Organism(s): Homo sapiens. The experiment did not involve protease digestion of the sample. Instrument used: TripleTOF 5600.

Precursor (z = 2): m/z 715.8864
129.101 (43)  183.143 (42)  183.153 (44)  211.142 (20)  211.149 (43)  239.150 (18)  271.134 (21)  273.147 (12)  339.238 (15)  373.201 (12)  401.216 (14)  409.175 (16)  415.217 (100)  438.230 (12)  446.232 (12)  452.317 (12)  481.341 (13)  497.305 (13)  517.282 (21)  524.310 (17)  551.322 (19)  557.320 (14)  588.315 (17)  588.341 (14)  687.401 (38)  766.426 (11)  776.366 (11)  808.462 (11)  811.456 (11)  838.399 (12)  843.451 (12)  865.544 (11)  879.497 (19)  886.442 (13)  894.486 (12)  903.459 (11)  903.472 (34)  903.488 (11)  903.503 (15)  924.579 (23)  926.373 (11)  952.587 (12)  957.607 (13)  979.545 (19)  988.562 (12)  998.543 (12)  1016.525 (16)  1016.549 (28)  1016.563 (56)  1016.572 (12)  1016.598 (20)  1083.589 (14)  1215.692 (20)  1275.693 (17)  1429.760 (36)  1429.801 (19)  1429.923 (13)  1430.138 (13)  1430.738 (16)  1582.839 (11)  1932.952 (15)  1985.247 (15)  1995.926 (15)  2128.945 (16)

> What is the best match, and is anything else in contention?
{"M(+15.99)KGIAAVTDIPLGE": "secure, 99%"}

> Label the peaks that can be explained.
415.217 (y4) | 843.451 (y8) | 446.232 (b4) | 517.282 (b5) | 588.315 (b6) | 687.401 (b7) | 903.459 (b9) | 1016.549 (b10) | 557.320 (b11++) | 886.442 (b9-NH3) | 998.543 (b10-H2O) | 988.562 (a10)

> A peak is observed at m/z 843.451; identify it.
The ion y8 gives the peak at m/z 843.451; it corresponds to the last 8 residues (VTDIPLGE), charge 1+.

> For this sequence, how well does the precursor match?
Referenced to the computed m/z of 715.8816, the error is +6.7 ppm.

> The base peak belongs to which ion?
m/z 415.217 is y4: the last 4 residues (PLGE), charge 1+.

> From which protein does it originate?
Acid ceramidase (ASAH1, Q13510), residues 116 to 129.